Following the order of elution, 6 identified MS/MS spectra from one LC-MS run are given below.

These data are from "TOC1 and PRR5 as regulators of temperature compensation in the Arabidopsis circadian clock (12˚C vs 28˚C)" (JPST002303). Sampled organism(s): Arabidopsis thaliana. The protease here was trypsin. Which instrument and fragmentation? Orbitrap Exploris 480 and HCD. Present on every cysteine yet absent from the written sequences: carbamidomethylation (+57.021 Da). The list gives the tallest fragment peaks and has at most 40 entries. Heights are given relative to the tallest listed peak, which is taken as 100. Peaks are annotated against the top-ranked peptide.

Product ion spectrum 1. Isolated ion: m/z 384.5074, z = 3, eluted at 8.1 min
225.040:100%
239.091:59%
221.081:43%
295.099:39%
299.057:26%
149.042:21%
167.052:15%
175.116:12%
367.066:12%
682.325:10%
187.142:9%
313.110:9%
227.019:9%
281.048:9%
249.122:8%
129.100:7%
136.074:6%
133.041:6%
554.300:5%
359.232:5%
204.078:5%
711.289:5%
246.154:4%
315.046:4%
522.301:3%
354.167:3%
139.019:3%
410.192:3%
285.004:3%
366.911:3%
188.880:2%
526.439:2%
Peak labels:
175.116 → y1
246.154 → y2
359.232 → y3
522.301 → y4
682.325 → y5
410.192 → y6²⁺
133.041 → a1
204.078 → a2
136.074 → imm Y
Candidate: CATHCYIAR
ID confidence: 90%
Precursor neutral mass: 1150.500 Da
Order not shown by the fragments: C1-T3

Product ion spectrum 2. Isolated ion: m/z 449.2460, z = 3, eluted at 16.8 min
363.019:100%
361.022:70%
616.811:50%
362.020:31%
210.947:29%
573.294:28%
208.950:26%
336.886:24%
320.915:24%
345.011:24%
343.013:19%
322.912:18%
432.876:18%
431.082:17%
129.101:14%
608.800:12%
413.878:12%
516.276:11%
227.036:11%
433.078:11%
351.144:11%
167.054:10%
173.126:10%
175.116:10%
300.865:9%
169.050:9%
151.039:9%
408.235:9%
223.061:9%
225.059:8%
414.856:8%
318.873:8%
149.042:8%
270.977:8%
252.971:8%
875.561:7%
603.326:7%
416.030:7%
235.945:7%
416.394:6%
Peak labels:
175.116 → y1
603.326 → y5
408.235 → y7²⁺
516.276 → y9²⁺
573.294 → y10²⁺
616.811 → y11²⁺
173.126 → a2
Candidate: ISNSEIVSQGRR
ID confidence: 90%
Taxon: Arabidopsis thaliana
Precursor neutral mass: 1344.716 Da
Order not shown by the fragments: S4-E5, I6-V7, S8-R11

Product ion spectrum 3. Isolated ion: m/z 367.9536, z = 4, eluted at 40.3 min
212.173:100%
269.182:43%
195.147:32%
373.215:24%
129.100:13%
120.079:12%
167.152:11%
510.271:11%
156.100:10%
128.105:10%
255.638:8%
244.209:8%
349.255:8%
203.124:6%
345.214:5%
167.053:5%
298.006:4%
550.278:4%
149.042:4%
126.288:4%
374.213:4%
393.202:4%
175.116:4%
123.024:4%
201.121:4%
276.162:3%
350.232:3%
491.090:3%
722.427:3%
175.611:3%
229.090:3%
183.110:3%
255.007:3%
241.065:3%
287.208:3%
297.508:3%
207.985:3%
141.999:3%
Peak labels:
175.116 → y1
276.162 → y2
373.215 → y3
510.271 → y4
255.638 → y4²⁺
722.427 → y6
120.079 → imm F
Candidate: IKFNEDLVHPTR
ID confidence: 90%
Taxon: Arabidopsis thaliana
Precursor neutral mass: 1467.785 Da
Order not shown by the fragments: I1-D6, L7-V8

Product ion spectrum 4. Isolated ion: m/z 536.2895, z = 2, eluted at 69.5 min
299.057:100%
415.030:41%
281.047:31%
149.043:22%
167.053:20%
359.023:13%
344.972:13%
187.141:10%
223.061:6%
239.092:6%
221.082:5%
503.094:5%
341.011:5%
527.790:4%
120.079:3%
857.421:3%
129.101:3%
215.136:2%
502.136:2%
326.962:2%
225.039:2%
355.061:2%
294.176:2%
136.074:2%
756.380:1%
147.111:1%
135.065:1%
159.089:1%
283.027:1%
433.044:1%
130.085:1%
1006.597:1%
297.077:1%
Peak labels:
147.111 → y1
294.176 → y2
756.380 → y6
215.136 → b2
129.101 → y1-H2O
130.085 → y1-NH3
187.141 → a2
120.079 → imm F
Candidate: TLTSDFLFK
ID confidence: 90%
Precursor neutral mass: 1070.564 Da
Order not shown by the fragments: T1-L2, S4-L7

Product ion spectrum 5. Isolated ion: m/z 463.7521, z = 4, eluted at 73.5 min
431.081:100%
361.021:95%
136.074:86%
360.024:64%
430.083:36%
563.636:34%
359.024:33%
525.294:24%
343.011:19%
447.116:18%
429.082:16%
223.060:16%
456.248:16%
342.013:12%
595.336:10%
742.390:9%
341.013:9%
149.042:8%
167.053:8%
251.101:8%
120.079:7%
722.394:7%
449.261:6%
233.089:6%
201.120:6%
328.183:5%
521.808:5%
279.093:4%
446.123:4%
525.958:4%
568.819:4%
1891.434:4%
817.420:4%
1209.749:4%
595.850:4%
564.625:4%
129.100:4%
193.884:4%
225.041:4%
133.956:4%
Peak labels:
456.248 → y4
521.808 → y9²⁺
595.336 → y10²⁺
449.261 → y11³⁺
525.294 → y13³⁺
563.636 → y14³⁺
279.093 → b2
742.390 → y6-NH3
251.101 → a2
120.079 → imm F
136.074 → imm Y
Candidate: YDLDRFGIIFRPSPR
ID confidence: 90%
Taxon: Arabidopsis thaliana
Precursor neutral mass: 1850.979 Da
Order not shown by the fragments: L3-D4, G7-R11, P12-R15

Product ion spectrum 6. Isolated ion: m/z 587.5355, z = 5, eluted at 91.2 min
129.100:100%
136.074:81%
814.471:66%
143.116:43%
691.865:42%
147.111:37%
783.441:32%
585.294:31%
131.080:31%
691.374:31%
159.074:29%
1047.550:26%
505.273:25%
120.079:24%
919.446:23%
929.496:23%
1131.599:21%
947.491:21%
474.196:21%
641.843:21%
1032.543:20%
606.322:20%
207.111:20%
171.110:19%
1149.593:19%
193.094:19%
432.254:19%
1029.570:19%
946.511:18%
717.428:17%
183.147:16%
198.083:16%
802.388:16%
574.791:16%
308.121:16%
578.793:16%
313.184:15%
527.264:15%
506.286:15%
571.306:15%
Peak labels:
147.111 → y1
505.273 → y4
717.428 → y6
814.471 → y7
929.496 → y8
171.110 → b2
919.446 → b8
1131.599 → b10
691.374 → b12²⁺
129.100 → y1-H2O
143.116 → a2
313.184 → internal-PSK
136.074 → imm Y
Candidate: VALRNDSYVLHLVLPSKVDPLVNLMK
ID confidence: 90%
Precursor neutral mass: 2932.641 Da
Order not shown by the fragments: V1-A2, L3-Y8, V9-L10, H11-L12, V13-V18, L21-V22, N23-M25